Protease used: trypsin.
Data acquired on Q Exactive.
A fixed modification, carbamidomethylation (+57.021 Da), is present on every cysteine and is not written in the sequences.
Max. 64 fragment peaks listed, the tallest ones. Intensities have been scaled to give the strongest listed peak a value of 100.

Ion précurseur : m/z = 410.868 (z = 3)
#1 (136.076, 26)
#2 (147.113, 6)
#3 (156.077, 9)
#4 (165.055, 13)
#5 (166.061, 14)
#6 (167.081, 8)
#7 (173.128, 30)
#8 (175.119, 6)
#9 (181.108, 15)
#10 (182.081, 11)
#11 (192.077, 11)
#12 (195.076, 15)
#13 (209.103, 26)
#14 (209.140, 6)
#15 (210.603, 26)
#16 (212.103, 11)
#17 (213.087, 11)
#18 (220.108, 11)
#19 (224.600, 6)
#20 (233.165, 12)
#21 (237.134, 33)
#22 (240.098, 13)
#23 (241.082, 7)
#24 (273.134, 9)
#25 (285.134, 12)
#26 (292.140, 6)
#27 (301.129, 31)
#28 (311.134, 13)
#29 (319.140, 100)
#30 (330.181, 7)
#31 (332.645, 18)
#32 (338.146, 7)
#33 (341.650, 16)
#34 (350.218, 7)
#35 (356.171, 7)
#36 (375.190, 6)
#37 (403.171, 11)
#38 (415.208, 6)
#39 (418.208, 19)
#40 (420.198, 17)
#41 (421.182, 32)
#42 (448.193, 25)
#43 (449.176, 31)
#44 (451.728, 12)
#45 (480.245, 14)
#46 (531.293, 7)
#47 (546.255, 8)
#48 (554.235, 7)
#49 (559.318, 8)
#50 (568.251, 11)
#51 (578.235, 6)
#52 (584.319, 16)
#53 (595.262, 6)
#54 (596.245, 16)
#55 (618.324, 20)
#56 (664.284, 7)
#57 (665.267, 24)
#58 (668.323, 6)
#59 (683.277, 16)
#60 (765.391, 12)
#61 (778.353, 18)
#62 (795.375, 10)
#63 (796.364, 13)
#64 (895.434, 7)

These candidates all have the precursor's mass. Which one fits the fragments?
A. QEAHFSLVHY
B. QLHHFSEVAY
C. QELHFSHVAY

The peptide is QEAHFSLVHY (A).

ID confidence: 0.99
Fragment annotation:
immonium Y 136.076
int. AH-CO 181.108
y1 182.081
int. AH 209.103
int. VH-CO 209.140
b4-H2O^2 224.600
int. VH 237.134
b2-H2O 240.098
b2-NH3 241.082
int. HF 285.134
y2-H2O 301.129
b3-H2O 311.134
y2 319.140
int. EAH 338.146
b6-H2O^2 341.650
int. LVH 350.218
int. AHF 356.171
y3 418.208
b4-H2O 448.193
b4-NH3 449.176
y7^2 451.728
y4 531.293
b5-H2O 595.262
b5-NH3 596.245
y5 618.324
b6-NH3 683.277
y6 765.391
b7-H2O 795.375
b7-NH3 796.364
b8-NH3 895.434